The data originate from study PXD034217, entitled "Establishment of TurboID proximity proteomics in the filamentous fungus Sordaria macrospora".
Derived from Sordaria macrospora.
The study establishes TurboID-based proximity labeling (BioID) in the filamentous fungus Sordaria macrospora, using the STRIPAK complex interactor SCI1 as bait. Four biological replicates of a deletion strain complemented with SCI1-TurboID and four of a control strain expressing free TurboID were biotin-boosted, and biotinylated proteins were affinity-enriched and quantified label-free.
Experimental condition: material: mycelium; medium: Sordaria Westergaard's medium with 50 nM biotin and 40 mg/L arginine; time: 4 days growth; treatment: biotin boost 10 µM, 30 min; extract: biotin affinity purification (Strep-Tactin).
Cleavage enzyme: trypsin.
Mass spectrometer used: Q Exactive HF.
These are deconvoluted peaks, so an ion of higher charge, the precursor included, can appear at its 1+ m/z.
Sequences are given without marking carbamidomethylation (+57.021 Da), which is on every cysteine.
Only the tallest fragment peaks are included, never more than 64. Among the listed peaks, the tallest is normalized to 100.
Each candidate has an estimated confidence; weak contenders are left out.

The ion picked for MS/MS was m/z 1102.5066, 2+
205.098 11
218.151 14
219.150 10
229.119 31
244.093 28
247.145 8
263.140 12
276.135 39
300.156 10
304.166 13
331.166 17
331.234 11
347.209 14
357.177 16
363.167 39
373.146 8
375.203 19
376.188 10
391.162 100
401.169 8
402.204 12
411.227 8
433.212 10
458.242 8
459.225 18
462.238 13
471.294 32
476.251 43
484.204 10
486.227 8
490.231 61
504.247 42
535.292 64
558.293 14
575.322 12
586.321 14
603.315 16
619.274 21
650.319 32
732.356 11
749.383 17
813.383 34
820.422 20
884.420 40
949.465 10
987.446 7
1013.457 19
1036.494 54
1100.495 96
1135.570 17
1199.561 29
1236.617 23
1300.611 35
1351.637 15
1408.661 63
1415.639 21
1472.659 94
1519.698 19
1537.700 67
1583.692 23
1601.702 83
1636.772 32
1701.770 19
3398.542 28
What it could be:
* IDAGFVEGDTVSEAYDGM[Oxidation]IAK: very strong, 99%
Mods: oxidation on M18 | Monoisotopic mass: 2202.9991 Da | Precursor mass error: -0.2 ppm | Residues whose order the peaks leave open: I1-D2, G17-M18, A20-K21
What each peak is:
205.098	GF internal
218.151	y(2)
219.150	FV-CO internal
229.119	b(2)
244.093	DAG internal
247.145	FV internal
276.135	AGF internal
300.156	b(3)
304.166	GFV internal
331.234	y(3)
357.177	b(4)
375.203	AGFV internal
376.188	FVE internal
391.162	DAGF internal
401.169	VEGD internal
433.212	GFVE internal
471.294	y(5)-CH4SO
476.251	a(5)
504.247	b(5)
535.292	y(5)
575.322	a(6)
586.321	y(6)-CH4SO
603.315	b(6)
650.319	y(6)
732.356	b(7)
749.383	y(7)-CH4SO
813.383	y(7)
820.422	y(8)-CH4SO
884.420	y(8)
949.465	y(9)-CH4SO
987.446	b(10)-H2O
1013.457	y(9)
1036.494	y(10)-CH4SO
1100.495	y(10)
1135.570	y(11)-CH4SO
1199.561	y(11)
1236.617	y(12)-CH4SO
1300.611	y(12)
1351.637	y(13)-CH4SO
1408.661	y(14)-CH4SO
1415.639	y(13)
1472.659	y(14)
1537.700	y(15)-CH4SO
1583.692	y(15)-H2O
1601.702	y(15)
1636.772	y(16)-CH4SO